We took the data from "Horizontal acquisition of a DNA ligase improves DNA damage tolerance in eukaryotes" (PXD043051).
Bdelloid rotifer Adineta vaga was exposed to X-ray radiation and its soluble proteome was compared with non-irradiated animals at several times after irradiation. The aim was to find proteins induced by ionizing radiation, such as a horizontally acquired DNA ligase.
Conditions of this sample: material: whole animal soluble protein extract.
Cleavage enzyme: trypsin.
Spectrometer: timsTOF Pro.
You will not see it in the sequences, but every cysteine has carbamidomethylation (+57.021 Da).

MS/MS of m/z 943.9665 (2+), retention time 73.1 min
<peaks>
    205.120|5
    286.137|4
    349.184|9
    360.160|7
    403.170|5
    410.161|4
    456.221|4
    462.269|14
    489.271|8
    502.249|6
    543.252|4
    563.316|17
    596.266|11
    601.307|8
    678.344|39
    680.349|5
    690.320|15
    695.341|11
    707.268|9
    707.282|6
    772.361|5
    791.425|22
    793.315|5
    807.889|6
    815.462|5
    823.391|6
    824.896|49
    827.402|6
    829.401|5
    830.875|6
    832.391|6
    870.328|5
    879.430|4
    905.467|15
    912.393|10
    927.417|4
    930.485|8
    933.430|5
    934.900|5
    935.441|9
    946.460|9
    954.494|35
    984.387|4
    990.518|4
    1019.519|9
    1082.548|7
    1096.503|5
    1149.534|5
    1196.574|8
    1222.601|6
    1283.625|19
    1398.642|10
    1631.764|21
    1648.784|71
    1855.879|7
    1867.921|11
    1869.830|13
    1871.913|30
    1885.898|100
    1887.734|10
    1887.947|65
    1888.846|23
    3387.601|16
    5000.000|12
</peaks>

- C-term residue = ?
  Arginine, written R.

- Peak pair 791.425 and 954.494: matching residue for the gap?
  The gap comes to 163.069. The residue that fits is tyrosine (Y), residue mass 163.063.

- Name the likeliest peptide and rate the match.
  {"VIDFESNQYLDTISSR": 0.99}

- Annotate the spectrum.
  349.184  y3
462.269  y4
563.316  y5
678.344  y6
791.425  y7
933.430  b8
935.441  parent-17(2+)
954.494  y8
1082.548  y9
1096.503  b9
1283.625  y11
Likely also present: LMDMSEYNPLVEEYR (2+, m/z 944.93): b3 360.160, y4 596.266, y5 695.341, b8 984.387, y8 1019.519